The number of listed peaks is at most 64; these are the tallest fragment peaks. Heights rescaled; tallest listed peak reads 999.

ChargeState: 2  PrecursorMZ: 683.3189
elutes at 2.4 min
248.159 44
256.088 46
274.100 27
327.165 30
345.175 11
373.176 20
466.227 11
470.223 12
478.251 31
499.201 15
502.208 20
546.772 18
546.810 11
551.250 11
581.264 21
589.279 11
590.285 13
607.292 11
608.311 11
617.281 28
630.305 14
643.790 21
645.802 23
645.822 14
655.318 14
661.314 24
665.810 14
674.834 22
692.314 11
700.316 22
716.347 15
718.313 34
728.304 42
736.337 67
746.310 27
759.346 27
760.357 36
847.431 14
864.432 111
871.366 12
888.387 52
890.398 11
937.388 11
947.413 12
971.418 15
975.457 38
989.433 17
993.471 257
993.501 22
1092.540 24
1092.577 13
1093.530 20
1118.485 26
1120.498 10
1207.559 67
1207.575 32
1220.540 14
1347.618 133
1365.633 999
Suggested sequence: GTDVEKEETETK (confident)
Intensity explained: 71%; Bonds covered: 9 of 11; Organism: Mus musculus; Residues the ladder does not order: G1-T2, T11-K12
Peak annotations: 248.159 = y2 +TK; 478.251 = y4 +TE; 607.292 = y5 +E; 736.337 = y6 +E; 864.432 = y7 +K; 993.471 = y8 +E; 1092.540 = y9 +V; 546.772 = y9++; 1207.575 = y10 +D; 274.100 = b3 +GTD; 373.176 = b4 +V; 502.208 = b5 +E; 630.305 = b6 +K; 759.346 = b7 +E; 888.387 = b8 +E; 989.433 = b9 +T; 1118.485 = b10 +E; 589.279 = y5-H2O; 718.313 = y6-H2O; 975.457 = y8-H2O; 645.802 = y11-H2O++; 871.366 = b8-NH3; 971.418 = b9-H2O; 345.175 = a4; 1365.633 = parent

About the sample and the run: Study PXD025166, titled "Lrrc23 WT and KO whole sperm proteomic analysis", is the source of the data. This sample is of Mus musculus origin. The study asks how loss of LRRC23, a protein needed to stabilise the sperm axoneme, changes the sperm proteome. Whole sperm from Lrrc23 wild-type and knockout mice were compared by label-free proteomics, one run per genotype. The sample: material: sperm; genotype: wild type; extract: urea lysate, trypsin digest. Cleavage enzyme: trypsin. Instrument = timsTOF Pro.